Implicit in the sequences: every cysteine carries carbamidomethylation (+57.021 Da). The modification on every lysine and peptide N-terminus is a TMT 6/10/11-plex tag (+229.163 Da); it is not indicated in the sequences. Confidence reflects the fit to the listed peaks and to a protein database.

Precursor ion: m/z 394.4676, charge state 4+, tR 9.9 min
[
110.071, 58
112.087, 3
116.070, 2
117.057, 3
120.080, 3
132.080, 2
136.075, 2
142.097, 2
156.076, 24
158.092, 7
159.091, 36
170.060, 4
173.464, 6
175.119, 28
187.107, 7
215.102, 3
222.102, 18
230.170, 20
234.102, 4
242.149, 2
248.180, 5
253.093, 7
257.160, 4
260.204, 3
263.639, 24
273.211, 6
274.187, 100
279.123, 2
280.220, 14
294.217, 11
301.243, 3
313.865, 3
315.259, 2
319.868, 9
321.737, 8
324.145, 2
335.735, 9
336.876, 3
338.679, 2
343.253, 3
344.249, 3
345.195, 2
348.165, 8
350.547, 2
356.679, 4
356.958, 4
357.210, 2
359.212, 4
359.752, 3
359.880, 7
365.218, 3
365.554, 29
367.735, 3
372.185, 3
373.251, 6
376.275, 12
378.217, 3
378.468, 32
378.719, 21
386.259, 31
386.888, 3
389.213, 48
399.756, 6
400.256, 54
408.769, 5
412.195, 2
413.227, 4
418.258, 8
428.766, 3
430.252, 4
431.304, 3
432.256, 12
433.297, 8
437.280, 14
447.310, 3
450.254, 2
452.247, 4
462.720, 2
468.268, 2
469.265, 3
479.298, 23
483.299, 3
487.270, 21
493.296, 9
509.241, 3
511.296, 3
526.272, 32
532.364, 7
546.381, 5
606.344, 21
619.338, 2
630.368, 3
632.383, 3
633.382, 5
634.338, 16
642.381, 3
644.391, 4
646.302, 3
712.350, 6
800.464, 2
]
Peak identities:
* 175.119 = y1 +R
* 274.187 = y2 +V
* 389.213 = y3 +D
* 526.272 = y4 +H
* 263.639 = y4^2
* 712.350 = y5 +W
* 356.679 = y5^2
* 294.217 = b1^2 +K
* 367.735 = b2^2 +M[+15.9949]
* 432.256 = b3^2 +E
* 158.092 = y1-17
* 257.160 = y2-17
* 372.185 = y3-17
* 509.241 = y4-17
* 348.165 = y5-17^2
* 412.195 = y6-18^2
* 378.468 = parent-64^4
* 110.071 = Imm-H
* 112.087 = Imm-R-17
* 159.091 = Imm-W
* 230.170 = cleaved tag
* 378.719 = parent-64^4 M+1
Candidate sequences:
#1 KM[+15.9949]EWHDVR [almost certain, 99%]
Mods: oxidation on M2; Chemical formula: C64[13C]8H113N17[15N]2O18S; Cleavages seen: 7 of 7; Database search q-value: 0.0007; From protein: ATP-dependent 6-phosphofructokinase (CTHT_0014530, G0S1R4); Taxon: Chaetomium thermophilum; Precursor neutral mass: 1573.841 Da; Order not shown by the fragments: none

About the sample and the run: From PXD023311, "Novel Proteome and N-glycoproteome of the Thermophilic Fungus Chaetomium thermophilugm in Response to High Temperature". Sample: Thermochaetoides thermophila. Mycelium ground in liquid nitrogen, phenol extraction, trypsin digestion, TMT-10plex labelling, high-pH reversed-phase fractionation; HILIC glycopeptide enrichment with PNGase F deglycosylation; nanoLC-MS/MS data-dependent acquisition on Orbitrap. Sample conditions: strain: CGMCC 3.17990; material: mycelium; medium: CCM medium; time: 3 days growth; temperature: 30, 50 and 55 °C mixed in one TMT set; fraction: 3. Protease: trypsin. Acquisition: HCD on Q Exactive Plus.